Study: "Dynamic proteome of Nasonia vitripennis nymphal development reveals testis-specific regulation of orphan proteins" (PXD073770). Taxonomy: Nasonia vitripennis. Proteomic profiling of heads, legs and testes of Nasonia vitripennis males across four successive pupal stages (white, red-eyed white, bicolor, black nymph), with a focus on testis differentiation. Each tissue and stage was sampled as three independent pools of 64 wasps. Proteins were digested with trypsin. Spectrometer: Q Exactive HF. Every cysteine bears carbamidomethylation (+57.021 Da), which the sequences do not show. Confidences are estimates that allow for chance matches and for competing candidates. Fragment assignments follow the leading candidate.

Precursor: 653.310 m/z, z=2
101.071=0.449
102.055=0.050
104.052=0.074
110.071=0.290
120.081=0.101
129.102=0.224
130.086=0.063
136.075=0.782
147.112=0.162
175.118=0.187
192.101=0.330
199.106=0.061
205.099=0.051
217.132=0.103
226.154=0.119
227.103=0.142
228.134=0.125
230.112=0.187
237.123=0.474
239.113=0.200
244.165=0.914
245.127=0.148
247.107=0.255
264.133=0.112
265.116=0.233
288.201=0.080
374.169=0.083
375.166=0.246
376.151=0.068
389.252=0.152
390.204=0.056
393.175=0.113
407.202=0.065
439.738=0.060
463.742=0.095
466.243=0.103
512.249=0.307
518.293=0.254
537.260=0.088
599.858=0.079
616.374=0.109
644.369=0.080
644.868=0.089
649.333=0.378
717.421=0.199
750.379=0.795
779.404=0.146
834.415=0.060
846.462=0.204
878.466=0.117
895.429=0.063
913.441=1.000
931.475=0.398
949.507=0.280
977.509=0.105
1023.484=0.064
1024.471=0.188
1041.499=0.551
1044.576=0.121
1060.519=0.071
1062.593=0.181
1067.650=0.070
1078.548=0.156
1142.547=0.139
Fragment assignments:
175.12 y(1)
288.20 y(2)
389.25 y(3)
518.29 y(4)
649.33 y(5)
750.38 y(6)
913.44 y(7)
1041.50 y(8)
1142.55 y(9)
265.12 b(2)
393.18 b(3)
895.43 y(7)-H2O
1023.48 y(8)-H2O
1024.47 y(8)-NH3
512.25 y(8)-H2O++
247.11 b(2)-H2O
375.17 b(3)-H2O
376.15 b(3)-NH3
237.12 a(2)
230.11 int TQ
101.07 imm(Q)
102.06 imm(E)
104.05 imm(M)
136.08 imm(Y)
Proposed peptide: YTQYTMETLR (confidence 99%)
Modifications: none; Monoisotopic mass: 1304.6071 Da; Cleavages seen: 9 of 9; Observed mass: 1304.605 Da; Order not fixed by the main ion series: none